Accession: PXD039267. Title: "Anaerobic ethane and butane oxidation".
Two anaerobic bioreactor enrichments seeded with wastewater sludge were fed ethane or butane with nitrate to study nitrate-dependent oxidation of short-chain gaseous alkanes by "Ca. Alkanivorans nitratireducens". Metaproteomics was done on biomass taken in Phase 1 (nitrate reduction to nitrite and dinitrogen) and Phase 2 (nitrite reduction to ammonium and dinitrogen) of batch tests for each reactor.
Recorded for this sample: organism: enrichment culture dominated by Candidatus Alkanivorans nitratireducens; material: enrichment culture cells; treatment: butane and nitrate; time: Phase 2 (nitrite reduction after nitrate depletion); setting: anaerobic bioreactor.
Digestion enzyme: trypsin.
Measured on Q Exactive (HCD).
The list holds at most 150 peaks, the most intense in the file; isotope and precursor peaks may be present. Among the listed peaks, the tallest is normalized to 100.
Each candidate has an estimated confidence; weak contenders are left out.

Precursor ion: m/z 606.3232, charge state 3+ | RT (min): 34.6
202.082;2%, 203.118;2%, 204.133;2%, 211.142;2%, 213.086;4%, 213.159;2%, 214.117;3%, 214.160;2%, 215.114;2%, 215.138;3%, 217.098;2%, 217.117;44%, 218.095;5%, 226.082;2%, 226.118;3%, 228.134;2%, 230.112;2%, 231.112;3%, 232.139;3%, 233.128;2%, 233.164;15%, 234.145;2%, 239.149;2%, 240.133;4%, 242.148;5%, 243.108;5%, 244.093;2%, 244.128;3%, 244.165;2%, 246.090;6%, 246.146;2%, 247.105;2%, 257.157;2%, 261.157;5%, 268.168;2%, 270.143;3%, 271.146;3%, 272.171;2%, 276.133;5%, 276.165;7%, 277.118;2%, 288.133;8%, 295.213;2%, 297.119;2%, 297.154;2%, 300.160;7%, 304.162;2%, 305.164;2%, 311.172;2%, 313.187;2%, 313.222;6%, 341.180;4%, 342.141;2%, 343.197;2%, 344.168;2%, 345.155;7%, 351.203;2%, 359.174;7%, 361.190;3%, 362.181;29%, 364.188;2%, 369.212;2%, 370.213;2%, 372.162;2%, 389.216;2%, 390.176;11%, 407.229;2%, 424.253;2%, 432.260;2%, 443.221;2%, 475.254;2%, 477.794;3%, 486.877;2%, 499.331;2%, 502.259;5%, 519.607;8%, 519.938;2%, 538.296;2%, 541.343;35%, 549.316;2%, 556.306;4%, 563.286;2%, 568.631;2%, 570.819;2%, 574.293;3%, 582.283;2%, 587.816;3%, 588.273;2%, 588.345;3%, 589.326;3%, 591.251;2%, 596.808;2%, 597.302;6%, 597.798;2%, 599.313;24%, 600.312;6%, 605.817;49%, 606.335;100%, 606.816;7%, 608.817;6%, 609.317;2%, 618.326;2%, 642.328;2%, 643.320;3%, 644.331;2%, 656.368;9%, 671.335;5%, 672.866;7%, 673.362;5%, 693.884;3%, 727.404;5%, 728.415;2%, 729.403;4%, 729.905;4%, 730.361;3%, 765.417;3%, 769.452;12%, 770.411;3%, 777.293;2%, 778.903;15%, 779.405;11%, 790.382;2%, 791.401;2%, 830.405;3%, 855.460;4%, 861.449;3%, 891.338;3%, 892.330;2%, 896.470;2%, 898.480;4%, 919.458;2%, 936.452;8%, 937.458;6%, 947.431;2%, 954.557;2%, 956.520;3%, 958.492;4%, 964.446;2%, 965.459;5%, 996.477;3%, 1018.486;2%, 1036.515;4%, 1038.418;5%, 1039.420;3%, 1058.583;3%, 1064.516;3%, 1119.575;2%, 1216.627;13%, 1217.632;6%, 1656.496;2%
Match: IFPDKPYTQKPPETR, confident
Modifications: none; Formula: C84H129N21O24; Theoretical neutral mass: 1815.9519 Da; Precursor error: -2.3 ppm; Bond coverage: 11 of 14; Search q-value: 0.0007; Stretches of unproven order: P3-D4, P12-E13, T14-R15
Identified fragments: y2 +TR 276.165, y4 +PE 502.259, y5 +P 599.313, y5(2+) 300.160, y6 +K 727.404, y7 +Q 855.460, y8 +T 956.520, y9 +Y 1119.575, y10 +P 1216.627, y10(2+) 608.817, y11(2+) +K 672.866, y13(2+) +PD 778.903, y13(3+) 519.607, y14(3+) +F 568.631, b2 +IF 261.157, b7 861.449, y5-NH3 582.283, b6-NH3(2+) 341.180, a2 233.164, KPY internal 389.216, PYTQK internal 618.326, y13(3+) iso1 519.938, y5 iso1 600.312, y10(2+) iso1 609.317, y11(2+) iso1 673.362, y13(2+) iso1 779.405, y10 iso1 1217.632